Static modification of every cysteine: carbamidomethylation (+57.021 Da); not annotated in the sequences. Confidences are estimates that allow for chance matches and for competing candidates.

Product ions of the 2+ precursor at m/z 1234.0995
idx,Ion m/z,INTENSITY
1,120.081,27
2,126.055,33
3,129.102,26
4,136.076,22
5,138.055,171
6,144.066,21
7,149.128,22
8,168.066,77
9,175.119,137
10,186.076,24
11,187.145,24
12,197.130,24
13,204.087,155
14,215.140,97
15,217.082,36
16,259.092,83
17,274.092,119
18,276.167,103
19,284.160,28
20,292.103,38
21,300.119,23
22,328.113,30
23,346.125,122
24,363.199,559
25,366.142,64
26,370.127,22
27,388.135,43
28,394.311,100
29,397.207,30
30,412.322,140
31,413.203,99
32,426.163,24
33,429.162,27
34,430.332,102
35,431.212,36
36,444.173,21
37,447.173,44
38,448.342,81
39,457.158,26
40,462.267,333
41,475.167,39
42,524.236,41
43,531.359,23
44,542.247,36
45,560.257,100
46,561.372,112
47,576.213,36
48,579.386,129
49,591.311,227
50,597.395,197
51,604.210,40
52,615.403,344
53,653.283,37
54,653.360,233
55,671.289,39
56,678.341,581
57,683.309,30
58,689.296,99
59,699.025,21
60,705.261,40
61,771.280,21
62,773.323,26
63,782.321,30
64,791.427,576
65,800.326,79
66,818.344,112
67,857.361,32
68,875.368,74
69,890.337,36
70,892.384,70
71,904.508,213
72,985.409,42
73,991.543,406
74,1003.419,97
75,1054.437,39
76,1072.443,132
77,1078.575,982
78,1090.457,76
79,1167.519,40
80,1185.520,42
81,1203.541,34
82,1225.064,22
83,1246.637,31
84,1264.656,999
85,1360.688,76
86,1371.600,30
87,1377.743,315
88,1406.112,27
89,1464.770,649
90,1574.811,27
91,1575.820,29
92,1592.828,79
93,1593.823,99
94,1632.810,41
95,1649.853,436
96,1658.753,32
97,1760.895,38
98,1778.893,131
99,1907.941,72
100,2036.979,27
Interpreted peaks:
y1 +R	175.119
y2 +T	276.167
y3 +S	363.199
y4 +V	462.267
y5 +E	591.311
y6 +S	678.341
y7 +L	791.427
y8 +I	904.508
y9 +S	991.543
y10 +S	1078.575
y11 +W	1264.656
y12 +L	1377.743
y13 +S	1464.770
y14 +Q	1592.828
y15 +G	1649.853
y16 +E	1778.893
y17 +E	1907.941
y18 +E	2036.979
b2 +LT	215.140
b4 +SE	431.212
b5 +E	560.257
b6 +E	689.296
b7 +E	818.344
b8 +G	875.368
b9 +Q	1003.419
b10 +S	1090.457
b11 +L	1203.541
y11-H2O	1246.637
y14-H2O	1574.811
y16-H2O	1760.895
b2-H2O	197.130
b3-H2O	284.160
b4-H2O	413.203
b5-H2O	542.247
b6-H2O	671.289
b7-H2O	800.326
b8-H2O	857.361
b9-H2O	985.409
b10-H2O	1072.443
b11-H2O	1185.520
b12-H2O	1371.600
b15-H2O	1658.753
a2	187.145
internal SE	217.082
internal EE	259.092
internal SEE-H2O	328.113
internal SEE	346.125
internal EEE-H2O	370.127
internal EEE	388.135
internal EEGQ	444.173
internal TSEE	447.173
internal SEEE	475.167
y14-H2O 13C	1575.820
y14 13C	1593.823
Leading candidate: LTSEEEEGQSLWSSILSEVSTR - confident, 99%
Calculated monoisotopic mass: 2466.1762 Da; Matched intensity: 74%; Bonds covered: 19 of 21; Protein: Cytoplasmic dynein 1 light intermediate chain 2 (DYNC1LI2, O43237); Position in protein: 25-46; Organism: Homo sapiens; Precursor neutral mass: 2466.184 Da

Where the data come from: The sample material stems from Homo sapiens. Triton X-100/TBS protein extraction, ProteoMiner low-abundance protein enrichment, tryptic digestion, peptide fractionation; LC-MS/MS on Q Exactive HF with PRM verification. Method used for fragmentation: HCD.